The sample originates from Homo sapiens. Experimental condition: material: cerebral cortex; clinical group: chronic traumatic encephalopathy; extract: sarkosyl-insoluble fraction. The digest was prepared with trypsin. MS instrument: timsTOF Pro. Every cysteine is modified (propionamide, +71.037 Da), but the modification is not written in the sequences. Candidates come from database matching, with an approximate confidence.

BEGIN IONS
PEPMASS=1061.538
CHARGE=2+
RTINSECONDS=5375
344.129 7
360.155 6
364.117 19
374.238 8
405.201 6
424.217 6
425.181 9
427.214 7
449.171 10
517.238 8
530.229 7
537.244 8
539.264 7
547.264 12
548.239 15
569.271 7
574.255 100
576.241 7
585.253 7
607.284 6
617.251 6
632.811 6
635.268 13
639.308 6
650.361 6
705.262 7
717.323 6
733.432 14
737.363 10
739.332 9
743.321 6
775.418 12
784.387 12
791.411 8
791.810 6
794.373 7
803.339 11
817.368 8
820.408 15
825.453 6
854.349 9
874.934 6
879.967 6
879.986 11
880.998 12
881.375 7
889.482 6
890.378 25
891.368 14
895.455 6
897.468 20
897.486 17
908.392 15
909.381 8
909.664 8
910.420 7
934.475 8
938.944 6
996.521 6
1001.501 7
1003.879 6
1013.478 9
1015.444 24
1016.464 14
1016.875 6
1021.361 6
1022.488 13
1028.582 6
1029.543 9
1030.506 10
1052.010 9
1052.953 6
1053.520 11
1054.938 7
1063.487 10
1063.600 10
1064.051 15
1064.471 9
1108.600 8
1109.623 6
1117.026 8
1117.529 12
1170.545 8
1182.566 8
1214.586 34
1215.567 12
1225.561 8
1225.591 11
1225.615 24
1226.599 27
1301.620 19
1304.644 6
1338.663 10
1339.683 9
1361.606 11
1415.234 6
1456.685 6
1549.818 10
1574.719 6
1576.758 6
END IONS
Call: M[Oxidation]ESPIPILPLPTPDAET[Formyl]EK
Estimated confidence: doubtful
Alternatives: M[Oxidation]ESPIPILPLPTPDAETEK[Formyl] - doubtful
The site of the modification is ambiguous.
Fragment assignments under the best match: [(364.117, "b3"), (405.201, "y3"), (574.255, "b5"), (784.387, "b7"), (817.368, "y7"), (879.986, "y16++"), (897.468, "b8"), (1015.444, "y9"), (1225.591, "y11"), (1338.663, "y12")]